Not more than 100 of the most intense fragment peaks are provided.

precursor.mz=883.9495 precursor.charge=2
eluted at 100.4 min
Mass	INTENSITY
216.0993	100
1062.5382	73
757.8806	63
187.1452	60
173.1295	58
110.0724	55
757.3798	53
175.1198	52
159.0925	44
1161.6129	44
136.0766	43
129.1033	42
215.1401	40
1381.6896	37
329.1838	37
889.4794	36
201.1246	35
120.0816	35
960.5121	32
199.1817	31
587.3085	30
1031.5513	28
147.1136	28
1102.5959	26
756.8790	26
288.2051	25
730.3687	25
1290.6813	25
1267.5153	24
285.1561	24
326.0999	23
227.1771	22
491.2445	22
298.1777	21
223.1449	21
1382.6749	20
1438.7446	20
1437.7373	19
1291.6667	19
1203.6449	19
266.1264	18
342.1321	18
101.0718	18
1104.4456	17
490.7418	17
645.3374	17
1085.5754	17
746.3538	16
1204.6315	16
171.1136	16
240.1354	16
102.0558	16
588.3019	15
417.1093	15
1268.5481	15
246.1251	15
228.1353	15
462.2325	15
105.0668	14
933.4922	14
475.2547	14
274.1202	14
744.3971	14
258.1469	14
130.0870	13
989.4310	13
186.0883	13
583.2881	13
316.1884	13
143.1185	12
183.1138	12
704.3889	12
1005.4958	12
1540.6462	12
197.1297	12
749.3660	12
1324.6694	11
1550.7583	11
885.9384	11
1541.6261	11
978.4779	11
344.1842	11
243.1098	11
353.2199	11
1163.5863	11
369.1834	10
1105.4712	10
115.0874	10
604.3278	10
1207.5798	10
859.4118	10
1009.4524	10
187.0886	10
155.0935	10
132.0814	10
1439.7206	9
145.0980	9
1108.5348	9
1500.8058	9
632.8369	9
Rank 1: SIGQGYVGNFVNNEIR
Est. probability: 99%
Theoretical neutral mass: 1765.8747 Da
Intensity explained: 26%
Protein match: asparaginase (CAALFM_CR10170CA, A0A1D8PU58)
Protein positions: 295-310
Neutral mass: 1765.884 Da
Peak annotations: Imm-Q = 101.0718 | Imm-E = 102.0558 | Imm-F = 120.0816 | Imm-Y = 136.0766 | a(2) = 173.1295 | y(1) = 175.1198 | b(2)-H2O = 183.1138 | b(2) = 201.1246 | b(3)-H2O = 240.1354 | int. GQG = 243.1098 | b(3) = 258.1469 | y(2) = 288.2051 | b(4)-NH3 = 369.1834 | y(5) = 645.3374 | y(6) = 744.3971 | b(9)-NH3 = 859.4118 | b(10)-H2O = 1005.4958 | y(9) = 1062.5382 | y(10) = 1161.6129 | y(11) = 1324.6694 | y(12) = 1381.6896

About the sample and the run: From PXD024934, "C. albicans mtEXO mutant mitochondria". organism=Candida albicans. Experimental condition: material: isolated mitochondria; extract: FASP trypsin digest. Enzyme used for proteolysis: trypsin. The instrument was LTQ Orbitrap Elite, and the fragmentation method was HCD.